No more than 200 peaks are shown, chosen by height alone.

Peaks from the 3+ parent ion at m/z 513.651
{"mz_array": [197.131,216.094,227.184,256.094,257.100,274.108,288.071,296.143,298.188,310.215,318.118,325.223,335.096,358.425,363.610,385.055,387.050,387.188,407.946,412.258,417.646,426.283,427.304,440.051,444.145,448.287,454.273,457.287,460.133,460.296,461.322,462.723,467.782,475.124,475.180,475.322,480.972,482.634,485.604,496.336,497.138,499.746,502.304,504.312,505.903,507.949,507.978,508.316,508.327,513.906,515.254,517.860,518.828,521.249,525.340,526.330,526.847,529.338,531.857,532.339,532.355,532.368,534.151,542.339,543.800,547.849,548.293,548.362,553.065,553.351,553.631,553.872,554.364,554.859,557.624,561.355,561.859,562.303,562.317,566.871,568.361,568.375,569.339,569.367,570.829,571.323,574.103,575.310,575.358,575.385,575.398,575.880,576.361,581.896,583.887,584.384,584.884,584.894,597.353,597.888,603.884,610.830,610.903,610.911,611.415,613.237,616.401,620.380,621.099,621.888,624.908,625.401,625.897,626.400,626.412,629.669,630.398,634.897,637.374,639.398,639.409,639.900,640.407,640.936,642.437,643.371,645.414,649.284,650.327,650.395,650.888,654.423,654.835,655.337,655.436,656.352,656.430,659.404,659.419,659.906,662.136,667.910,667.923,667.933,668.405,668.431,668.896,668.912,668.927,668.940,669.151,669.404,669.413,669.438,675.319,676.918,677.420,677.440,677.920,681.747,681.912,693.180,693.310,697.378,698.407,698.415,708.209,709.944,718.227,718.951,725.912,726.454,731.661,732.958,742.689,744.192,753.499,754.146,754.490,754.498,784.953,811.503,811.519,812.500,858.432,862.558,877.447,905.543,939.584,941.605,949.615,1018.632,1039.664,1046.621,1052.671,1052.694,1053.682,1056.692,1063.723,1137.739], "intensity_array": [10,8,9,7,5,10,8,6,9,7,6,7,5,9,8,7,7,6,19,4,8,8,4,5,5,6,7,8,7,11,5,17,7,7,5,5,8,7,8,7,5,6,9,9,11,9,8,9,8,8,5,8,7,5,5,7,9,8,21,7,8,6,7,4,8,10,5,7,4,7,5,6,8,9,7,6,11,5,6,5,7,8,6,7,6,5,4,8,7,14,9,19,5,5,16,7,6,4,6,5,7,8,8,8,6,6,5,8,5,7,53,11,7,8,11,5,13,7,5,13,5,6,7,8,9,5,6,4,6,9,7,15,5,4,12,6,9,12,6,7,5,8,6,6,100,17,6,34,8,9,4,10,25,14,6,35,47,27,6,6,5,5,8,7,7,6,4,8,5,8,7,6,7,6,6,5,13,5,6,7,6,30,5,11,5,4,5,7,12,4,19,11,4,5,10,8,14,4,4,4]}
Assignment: SVLLRELKPVLSQG [0.99]
Formula: C69H123N19O20
Theoretical neutral mass: 1537.9192 Da
Bond coverage: 10 of 13
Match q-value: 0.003
Protein: AP-3 complex subunit beta-1 (Ap3b1, Q9Z1T1)
Position in protein: 1092-1105
Organism: Mus musculus
Neutral mass: 1537.931 Da
Order not fixed by the main ion series: L4-E6, Q13-G14
Fragment ions:
- 668.41: y12-17(2+)
- 624.91: b11(2+)
- 677.42: y12(2+) iso1
- 676.92: y12(2+)
- 668.91: y12-17(2+) iso1
- 811.50: b7
- 668.43: b12(2+)
- 659.40: b12-18(2+)
- 939.58: b8
- 812.50: b7 iso1
- 1018.63: b9-18
- 274.11: y3-17
- 508.32: p-17(3+) iso1
- 507.98: p-17(3+)
- 667.91: y12-18(2+)
- 668.93: b12(2+) iso1
- 620.38: y11(2+)
- 310.22: int(PVL)
- 698.41: b6
- 325.22: int(KPV)
- 659.91: b12-18(2+) iso1
- 568.36: b10(2+)
- 518.83: b9(2+)
- 677.92: y12(2+) iso2
- 726.45: y13(2+)
- 387.19: y4-17
- 616.40: b11-17(2+)
- 412.26: y8-18(2+)

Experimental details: Organism(s): Mus musculus. The analysis was done without digesting the sample with a protease. Instrument: timsTOF HT.